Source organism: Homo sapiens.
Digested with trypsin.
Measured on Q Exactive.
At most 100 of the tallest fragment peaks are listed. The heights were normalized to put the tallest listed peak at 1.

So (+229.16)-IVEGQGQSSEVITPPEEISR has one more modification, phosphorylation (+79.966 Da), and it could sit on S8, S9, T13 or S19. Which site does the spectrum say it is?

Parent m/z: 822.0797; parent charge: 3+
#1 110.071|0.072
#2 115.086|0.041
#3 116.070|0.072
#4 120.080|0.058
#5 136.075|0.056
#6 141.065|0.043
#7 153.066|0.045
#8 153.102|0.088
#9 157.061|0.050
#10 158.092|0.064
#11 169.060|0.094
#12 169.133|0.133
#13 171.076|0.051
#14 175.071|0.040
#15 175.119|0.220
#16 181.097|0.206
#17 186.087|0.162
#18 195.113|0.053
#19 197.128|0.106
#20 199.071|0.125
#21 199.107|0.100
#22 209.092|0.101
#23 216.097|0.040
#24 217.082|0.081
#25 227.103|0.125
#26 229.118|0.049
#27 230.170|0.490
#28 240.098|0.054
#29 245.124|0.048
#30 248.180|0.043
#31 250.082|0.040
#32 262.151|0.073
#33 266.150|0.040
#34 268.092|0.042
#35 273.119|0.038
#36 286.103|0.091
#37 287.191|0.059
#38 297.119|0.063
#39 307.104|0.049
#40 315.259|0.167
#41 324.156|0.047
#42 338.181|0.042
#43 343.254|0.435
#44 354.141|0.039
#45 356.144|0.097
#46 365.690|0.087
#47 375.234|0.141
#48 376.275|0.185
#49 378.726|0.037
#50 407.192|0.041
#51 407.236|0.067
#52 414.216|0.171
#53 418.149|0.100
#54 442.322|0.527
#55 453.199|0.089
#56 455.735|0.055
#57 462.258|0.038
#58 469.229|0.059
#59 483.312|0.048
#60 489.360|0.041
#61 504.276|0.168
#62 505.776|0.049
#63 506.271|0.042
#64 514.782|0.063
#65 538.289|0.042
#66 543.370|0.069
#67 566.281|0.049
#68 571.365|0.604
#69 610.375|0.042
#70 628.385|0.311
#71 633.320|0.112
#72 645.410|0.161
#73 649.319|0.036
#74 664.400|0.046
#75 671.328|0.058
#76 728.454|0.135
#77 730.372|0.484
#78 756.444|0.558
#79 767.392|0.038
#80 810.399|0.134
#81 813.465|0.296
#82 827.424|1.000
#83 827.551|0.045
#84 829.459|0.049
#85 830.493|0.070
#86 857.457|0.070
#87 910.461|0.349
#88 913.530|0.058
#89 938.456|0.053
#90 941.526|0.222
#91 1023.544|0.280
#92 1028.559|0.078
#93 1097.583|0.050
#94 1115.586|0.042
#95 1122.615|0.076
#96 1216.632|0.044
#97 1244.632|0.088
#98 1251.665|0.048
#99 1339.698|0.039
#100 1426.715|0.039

Placement on T13 fits b9 at 1115.586 and b10 at 1244.632; placement on S9 does not. The assignment to T13 agrees with b8 at 1028.559, b9 at 1115.586 and b10 at 1244.632, while the assignment to S8 does not. For y7^2 at 414.216, y6 at 730.372 and y7 at 827.424, T13 gives a match and placement on S19 gives none. The modification resides on T13; written in full, (+229.16)-IVEGQGQSSEVIT(+79.97)PPEEISR.

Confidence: confident, 99%
Labelled peaks:
| m/z | ion |
|---|---|
| 157.061 | SS-18 internal |
| 158.092 | y1-17 |
| 175.071 | SS internal |
| 175.119 | y1 |
| 186.087 | GQ internal |
| 195.113 | PP internal |
| 199.071 | SE-18 internal |
| 199.107 | PE-28 internal |
| 209.092 | PE-18 internal |
| 216.097 | QS internal |
| 217.082 | SE internal |
| 227.103 | PE internal |
| 229.118 | VE internal |
| 230.170 | cleaved tag |
| 245.124 | y2-17 |
| 262.151 | y2 |
| 273.119 | GQS internal |
| 315.259 | a1 |
| 324.156 | PPE internal |
| 343.254 | b1 |
| 356.144 | PEE internal |
| 365.690 | y6^2 |
| 375.234 | y3 |
| 414.216 | y7^2 |
| 442.322 | b2 |
| 453.199 | PPEE internal |
| 455.735 | y8-98^2 |
| 469.229 | PEEI internal |
| 504.276 | y4 |
| 543.370 | a3 |
| 566.281 | PPEEI internal |
| 571.365 | b3 |
| 610.375 | b4-18 |
| 628.385 | b4 |
| 633.320 | y5 |
| 728.454 | a5 |
| 730.372 | y6 |
| 756.444 | b5 |
| 810.399 | y7-17 |
| 813.465 | b6 |
| 827.424 | y7 |
| 910.461 | y8-98 |
| 913.530 | a7 |
| 941.526 | b7 |
| 1023.544 | y9-98 |
| 1028.559 | b8 |
| 1097.583 | b9-18 |
| 1115.586 | b9 |
| 1122.615 | y10-98 |
| 1216.632 | a10 |
| 1244.632 | b10 |
| 1251.665 | y11-98 |